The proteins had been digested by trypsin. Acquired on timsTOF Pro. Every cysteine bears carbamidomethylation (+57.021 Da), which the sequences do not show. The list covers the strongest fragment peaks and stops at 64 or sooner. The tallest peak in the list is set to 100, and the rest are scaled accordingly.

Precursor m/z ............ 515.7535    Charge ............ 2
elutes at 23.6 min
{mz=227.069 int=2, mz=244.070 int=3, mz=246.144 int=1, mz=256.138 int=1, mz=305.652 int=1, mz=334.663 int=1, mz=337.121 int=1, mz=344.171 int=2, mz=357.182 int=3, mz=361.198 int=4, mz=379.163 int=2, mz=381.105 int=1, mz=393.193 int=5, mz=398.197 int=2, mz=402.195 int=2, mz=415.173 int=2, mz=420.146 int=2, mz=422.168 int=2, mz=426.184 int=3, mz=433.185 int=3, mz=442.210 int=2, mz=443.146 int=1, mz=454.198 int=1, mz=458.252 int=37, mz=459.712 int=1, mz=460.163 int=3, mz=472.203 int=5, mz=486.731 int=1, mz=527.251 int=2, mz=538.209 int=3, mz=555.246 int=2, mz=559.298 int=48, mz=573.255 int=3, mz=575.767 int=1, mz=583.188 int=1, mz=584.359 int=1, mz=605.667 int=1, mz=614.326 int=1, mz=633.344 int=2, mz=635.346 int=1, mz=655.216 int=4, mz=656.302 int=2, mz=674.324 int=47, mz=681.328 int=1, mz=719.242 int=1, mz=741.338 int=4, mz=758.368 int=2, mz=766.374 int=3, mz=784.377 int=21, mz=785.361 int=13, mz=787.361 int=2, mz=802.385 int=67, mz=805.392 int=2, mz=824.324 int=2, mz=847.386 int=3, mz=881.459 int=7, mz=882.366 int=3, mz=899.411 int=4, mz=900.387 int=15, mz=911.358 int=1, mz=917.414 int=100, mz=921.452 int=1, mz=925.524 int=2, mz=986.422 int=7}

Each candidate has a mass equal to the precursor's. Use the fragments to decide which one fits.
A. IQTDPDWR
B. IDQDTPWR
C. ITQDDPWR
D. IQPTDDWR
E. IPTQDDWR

Final answer: B, IDQDTPWR. Matched b and y ions: 2 for A, 9 for B, 4 for C, 2 for D and 2 for E.

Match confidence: very strong
Assignments:
* 344.171 = y2-NH3
* 357.182 = b3
* 361.198 = y2
* 454.198 = b4-H2O
* 458.252 = y3
* 472.203 = b4
* 555.246 = b5-H2O
* 559.298 = y4
* 573.255 = b5
* 674.324 = y5
* 784.377 = y6-H2O
* 785.361 = y6-NH3
* 802.385 = y6
* 899.411 = y7-H2O
* 900.387 = y7-NH3
* 917.414 = y7